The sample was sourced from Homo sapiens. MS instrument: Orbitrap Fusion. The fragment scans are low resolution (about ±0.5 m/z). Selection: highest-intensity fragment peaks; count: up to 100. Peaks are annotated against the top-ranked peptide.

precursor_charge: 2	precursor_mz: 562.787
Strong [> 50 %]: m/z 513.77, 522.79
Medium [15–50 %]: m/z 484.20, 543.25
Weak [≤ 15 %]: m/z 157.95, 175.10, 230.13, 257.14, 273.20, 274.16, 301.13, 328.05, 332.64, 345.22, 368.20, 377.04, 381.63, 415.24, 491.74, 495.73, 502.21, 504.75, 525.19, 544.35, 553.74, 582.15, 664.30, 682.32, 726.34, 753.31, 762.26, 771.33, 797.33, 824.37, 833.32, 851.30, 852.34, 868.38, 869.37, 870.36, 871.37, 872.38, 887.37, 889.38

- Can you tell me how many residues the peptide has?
  Its length is 9 residues.

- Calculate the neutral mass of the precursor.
  Neutral mass: 1123.559 Da; formula: (m/z − 1.00728) × 2.

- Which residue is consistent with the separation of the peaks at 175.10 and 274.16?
  A difference of 99.06 is observed; it matches valine (V), residue mass 99.07.

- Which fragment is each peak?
  175.10 = y1; 274.16 = y2; 345.22 = y3; 543.25 = y5; 301.13 = b1; 726.34 = y8-H3PO4; 484.20 = b4-H3PO4; 682.32 = b6-H3PO4; 753.31 = b7-H3PO4; 852.34 = b8-H3PO4; 513.77 = p-H3PO4^2+; 553.74 = p-H2O^2+; 544.35 = y5 isotope

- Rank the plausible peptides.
  [TMT6plex]-AGGS[Phospho]PTAVR - confident, 99%

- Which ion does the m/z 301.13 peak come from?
  m/z 301.13 corresponds to b1, i.e. the first residue (A), charge 1+.